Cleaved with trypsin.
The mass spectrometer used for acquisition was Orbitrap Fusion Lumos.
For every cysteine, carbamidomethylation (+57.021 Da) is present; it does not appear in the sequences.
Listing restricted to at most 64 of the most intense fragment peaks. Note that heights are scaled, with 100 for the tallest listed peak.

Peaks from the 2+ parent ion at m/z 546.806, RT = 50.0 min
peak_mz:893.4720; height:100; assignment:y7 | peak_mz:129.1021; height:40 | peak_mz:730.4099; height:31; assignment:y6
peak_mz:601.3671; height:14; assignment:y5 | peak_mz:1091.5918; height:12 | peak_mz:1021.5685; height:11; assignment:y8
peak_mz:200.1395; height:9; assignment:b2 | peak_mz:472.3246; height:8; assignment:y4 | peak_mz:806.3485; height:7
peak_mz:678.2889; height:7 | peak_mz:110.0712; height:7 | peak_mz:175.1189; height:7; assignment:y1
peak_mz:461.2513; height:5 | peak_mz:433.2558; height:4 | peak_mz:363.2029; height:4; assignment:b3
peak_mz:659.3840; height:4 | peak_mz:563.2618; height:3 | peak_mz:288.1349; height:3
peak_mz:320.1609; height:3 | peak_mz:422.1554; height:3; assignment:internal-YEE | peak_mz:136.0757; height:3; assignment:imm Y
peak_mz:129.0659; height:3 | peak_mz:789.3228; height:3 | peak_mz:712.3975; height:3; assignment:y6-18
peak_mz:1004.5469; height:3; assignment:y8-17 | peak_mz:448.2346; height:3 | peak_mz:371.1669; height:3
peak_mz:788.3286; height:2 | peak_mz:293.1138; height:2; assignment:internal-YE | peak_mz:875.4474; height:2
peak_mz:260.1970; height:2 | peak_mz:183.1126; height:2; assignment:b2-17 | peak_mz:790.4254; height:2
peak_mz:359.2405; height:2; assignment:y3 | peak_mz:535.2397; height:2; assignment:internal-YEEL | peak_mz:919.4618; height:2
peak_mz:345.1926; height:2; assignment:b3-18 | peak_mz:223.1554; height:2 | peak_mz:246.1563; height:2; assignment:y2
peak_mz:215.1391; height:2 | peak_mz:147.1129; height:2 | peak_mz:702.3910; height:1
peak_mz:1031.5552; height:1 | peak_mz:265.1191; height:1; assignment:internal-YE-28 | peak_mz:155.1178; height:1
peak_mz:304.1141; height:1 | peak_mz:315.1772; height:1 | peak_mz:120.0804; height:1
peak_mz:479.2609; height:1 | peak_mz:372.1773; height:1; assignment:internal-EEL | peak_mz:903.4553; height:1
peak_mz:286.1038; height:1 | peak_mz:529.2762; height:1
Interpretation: AKYEELLAR
Confidence: 0.99
Also possible: n/a
Mods: none | Formula: C49H81N13O15 | Monoisotopic mass: 1091.5975 Da | From protein: Uncharacterized protein (g.14112, A0A1B6GTZ3) | Position in protein: 56-64 | Precursor neutral mass: 1091.597 Da | Order not fixed by the main ion series: none